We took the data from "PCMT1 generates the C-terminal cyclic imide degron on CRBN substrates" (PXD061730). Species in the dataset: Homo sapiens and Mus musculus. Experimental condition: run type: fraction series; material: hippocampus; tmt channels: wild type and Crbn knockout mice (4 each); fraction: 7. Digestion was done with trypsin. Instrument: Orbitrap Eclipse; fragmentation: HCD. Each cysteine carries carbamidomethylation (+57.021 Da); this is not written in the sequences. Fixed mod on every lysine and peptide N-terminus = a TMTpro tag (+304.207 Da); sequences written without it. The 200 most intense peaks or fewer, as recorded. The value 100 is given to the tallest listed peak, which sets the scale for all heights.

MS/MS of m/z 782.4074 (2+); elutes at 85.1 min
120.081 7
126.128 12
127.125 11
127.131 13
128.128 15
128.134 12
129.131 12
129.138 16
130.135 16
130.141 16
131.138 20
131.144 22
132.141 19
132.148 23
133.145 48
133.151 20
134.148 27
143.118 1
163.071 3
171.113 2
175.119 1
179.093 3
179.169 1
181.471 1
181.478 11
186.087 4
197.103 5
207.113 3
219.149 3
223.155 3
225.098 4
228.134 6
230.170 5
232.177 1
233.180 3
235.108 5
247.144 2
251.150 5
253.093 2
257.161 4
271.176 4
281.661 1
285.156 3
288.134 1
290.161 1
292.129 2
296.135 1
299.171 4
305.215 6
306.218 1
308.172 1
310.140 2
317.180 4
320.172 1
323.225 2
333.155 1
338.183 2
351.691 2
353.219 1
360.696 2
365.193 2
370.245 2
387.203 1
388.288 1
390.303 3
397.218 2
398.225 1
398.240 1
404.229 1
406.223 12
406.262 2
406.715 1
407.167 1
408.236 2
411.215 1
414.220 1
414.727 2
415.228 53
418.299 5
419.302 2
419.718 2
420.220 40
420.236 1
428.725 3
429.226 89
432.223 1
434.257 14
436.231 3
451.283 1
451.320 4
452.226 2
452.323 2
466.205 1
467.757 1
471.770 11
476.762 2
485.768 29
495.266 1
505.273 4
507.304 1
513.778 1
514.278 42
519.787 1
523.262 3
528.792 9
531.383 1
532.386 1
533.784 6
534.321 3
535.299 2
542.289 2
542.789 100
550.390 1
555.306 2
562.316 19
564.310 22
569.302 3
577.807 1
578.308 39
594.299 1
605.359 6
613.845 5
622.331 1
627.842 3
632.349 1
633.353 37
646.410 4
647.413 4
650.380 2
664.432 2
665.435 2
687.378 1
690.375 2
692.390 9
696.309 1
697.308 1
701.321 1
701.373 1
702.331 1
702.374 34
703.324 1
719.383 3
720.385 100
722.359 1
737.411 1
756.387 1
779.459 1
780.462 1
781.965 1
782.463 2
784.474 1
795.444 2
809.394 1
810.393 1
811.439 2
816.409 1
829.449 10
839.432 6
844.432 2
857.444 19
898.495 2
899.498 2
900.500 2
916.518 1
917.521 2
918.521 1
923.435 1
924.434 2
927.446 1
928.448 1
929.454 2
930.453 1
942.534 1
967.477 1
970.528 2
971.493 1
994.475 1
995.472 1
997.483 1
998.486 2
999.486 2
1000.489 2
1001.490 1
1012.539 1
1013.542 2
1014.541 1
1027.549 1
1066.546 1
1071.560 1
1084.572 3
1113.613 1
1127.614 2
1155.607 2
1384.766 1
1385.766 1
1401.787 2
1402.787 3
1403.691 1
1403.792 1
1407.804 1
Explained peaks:
120.081,F immonium
126.128,reporter
127.125,reporter
127.131,reporter
128.128,reporter
128.134,reporter
129.131,reporter
129.138,reporter
130.135,reporter
130.141,reporter
131.138,reporter
131.144,reporter
132.141,reporter
132.148,reporter
133.145,reporter
133.151,reporter
134.148,reporter
143.118,internal-LG-CO
163.071,y2
171.113,internal-LG
186.087,internal-GGA
197.103,internal-SH-CO
207.113,internal-FS-CO
219.149,internal-VF-CO
223.155,internal-HL-CO
225.098,internal-SH
228.134,internal-LGG
235.108,internal-FS
247.144,internal-VF
251.150,internal-HL
285.156,internal-GGAV
292.129,y3-H2O
296.135,internal-ASH
299.171,internal-LGGA
305.215,cleaved tag
306.218,cleaved tag+i
308.172,internal-HLG
310.140,y3
320.172,internal-SHL-H2O
338.183,internal-SHL
365.193,internal-HLGG
406.262,a1
434.257,b1
476.762,b6-H2O²⁺
485.768,b6²⁺
505.273,b7-H2O²⁺
514.278,b7²⁺
533.784,b8-H2O²⁺
534.321,a2
542.789,b8²⁺
562.316,b2
569.302,b9-H2O²⁺
578.308,b9²⁺
605.359,a3
627.842,b10²⁺
633.353,b3
692.390,a4
701.373,b11²⁺
702.374,b4-H2O
720.385,b4
829.449,a5
839.432,b5-H2O
844.432,y9
857.444,b5
942.534,a6
970.528,b6
1027.549,b7
1084.572,b8
1127.614,a9
1155.607,b9
ID: EQASHLGGAVFSG - 0.99
Mods: only the fixed ones
Elemental formula: C62[13C]7H107N17[15N]2O22
Matched intensity: 66%
Bond coverage: 11 of 12
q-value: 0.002
Measured neutral mass: 1562.800 Da
Termini: one end was not made by the enzyme